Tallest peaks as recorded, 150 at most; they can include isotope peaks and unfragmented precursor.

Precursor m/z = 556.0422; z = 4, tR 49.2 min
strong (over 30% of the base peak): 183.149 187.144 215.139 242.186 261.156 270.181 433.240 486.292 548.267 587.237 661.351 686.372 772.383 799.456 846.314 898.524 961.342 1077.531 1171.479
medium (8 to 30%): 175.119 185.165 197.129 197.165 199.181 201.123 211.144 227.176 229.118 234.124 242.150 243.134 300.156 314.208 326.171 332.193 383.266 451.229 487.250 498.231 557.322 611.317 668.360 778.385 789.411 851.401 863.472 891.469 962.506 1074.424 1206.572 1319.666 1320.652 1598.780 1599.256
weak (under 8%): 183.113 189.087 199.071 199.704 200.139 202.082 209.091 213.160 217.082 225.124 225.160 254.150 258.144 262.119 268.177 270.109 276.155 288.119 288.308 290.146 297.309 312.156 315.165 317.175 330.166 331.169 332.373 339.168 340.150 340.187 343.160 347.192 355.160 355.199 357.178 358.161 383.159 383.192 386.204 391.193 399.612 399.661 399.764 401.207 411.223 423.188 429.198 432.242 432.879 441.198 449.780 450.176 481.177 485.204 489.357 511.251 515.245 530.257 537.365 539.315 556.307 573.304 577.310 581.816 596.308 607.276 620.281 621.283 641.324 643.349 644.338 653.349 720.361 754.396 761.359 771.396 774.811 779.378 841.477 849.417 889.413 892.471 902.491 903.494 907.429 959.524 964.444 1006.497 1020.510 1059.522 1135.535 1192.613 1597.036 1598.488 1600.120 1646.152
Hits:
1. KRYESNIADLEIQLDTANK | 99%
Precursor mass error: +0.5 ppm; Intensity explained: 28%; Bond coverage: 12 of 18; Residues whose order the peaks leave open: K1-E4, S5-N6, L10-E11, N18-K19
Ion assignments:
  261.156 y2
  268.177 b2-NH3
  270.109 internal DTA-H2O
  288.119 internal DTA
  300.156 internal IAD
  312.156 internal LDT-H2O
  315.165 y3-NH3
  330.166 internal LDT
  331.169 internal LDT iso1
  332.193 y3
  340.150 internal DLE-H2O
  357.178 internal QLD
  358.161 internal DLE
  386.204 y7-H2O++
  429.198 internal ADLE
  433.240 y4
  530.257 y5-H2O
  548.267 y5
  577.310 b4
  661.351 y6
  761.359 b6-NH3
  771.396 y7-H2O
  772.383 y7-NH3
  778.385 b6
  789.411 y7
  863.472 a7
  891.469 b7
  892.471 b7 iso1
  902.491 y8
  903.494 y8 iso1
  962.506 b8
  1059.522 b9-H2O
  1077.531 b9
  1319.666 b11

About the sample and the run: Derived from Schistosoma mansoni. Sample details: material: esophageal fragment; time: adult, 45 days after mouse infection. Proteins were cut into peptides with trypsin.